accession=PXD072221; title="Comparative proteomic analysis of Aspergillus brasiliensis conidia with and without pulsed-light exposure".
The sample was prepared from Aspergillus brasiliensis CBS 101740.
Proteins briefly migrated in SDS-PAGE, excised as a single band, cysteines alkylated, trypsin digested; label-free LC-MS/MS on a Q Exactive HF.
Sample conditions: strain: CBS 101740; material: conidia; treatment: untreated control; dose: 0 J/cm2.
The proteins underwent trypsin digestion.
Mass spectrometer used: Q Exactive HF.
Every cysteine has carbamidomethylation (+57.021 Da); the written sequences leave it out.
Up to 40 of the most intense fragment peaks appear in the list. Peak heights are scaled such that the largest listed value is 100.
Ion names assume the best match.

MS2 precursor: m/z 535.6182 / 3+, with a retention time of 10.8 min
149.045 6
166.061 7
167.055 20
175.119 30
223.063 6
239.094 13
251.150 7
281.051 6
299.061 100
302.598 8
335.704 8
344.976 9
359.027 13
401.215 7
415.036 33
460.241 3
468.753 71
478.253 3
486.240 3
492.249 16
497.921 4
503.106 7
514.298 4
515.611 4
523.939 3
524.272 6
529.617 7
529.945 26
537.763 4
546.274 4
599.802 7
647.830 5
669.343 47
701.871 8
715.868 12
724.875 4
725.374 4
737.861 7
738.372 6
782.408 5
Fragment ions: y1 175.12, y3 401.22, y4 514.30, y5²⁺ 335.70, y7²⁺ 468.75, y9²⁺ 599.80, y11³⁺ 497.92, b2 251.15, b5 669.34, b8²⁺ 546.27, b11²⁺ 715.87, y6-NH3 782.41, y7-NH3²⁺ 460.24, y11-NH3²⁺ 737.86, b8-NH3²⁺ 537.76, precursor-H2O³⁺ 529.62, precursor-NH3³⁺ 529.95
Best hit: IHRFDHERIPER (99%)
Mods: none | Monoisotopic mass: 1603.8332 Da | Precursor error: -0.2 ppm | Share of listed intensity explained: 47% | Backbone bonds with an ion: 8 of 11 | From protein: Catalase (ASPBRDRAFT_130627, A0A1L9UD77) | Residues: 79-90 | Protein's organism: Aspergillus brasiliensis | Precursor neutral mass: 1603.833 Da | Residues the ladder does not order: F4-D5, H6-E7, P10-E11